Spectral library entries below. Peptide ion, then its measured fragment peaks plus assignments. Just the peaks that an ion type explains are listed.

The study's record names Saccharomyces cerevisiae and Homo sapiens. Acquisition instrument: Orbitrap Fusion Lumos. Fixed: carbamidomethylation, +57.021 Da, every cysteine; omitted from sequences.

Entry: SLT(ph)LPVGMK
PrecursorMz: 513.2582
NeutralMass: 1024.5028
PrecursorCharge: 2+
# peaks
129.102:13.1 (y1-H2O)
130.086:4.1 (y1-NH3)
147.112:9.5 (y1)
169.133:5.8 (internal-PV-CO)
173.128:96.6 (a2)
197.128:16.5 (internal-PV)
201.123:17.9 (b2)
266.152:6.6 (y5 2+)
284.161:29.3 (b3-H3PO4)
335.173:11.9 (y3)
382.137:6.1 (b3)
397.243:7.5 (b4-H3PO4)
420.756:9.3 (y8-H3PO4 2+)
434.241:5.2 (y4)
464.270:28.1 (parent-H3PO4 2+)
531.296:85.0 (y5)
644.381:19.5 (y6)
727.417:100.0 (y7-H3PO4)
Confidence in the match: 98%

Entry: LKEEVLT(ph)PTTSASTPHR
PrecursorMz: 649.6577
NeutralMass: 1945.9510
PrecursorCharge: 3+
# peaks
175.118:12.6 (y1)
242.186:22.7 (b2)
358.160:13.5 (internal-EEV)
371.228:9.6 (b3)
378.193:7.5 (y7 2+)
409.230:50.1 (y3)
428.717:7.7 (y8 2+)
497.283:7.6 (b9-H3PO4 2+)
500.270:7.2 (b4)
510.277:19.4 (y4)
527.766:20.2 (y10 2+)
569.287:40.0 (y11-H3PO4 2+)
597.310:81.7 (y5)
599.339:24.1 (b5)
616.997:22.1 (parent-H3PO4 3+)
625.827:8.5 (y12-H3PO4 2+)
668.346:56.6 (y6)
712.423:29.4 (b6)
755.378:100.0 (y7)
795.460:41.0 (b7-H3PO4)
804.406:20.1 (y15-H3PO4 2+)
856.425:69.2 (y8)
957.473:13.6 (y9)
1036.520:7.4 (y10-H2O)
1054.526:20.7 (y10)
1073.524:10.2 (b9-H2O)
1137.566:7.5 (y11-H3PO4)
Confidence in the match: 99%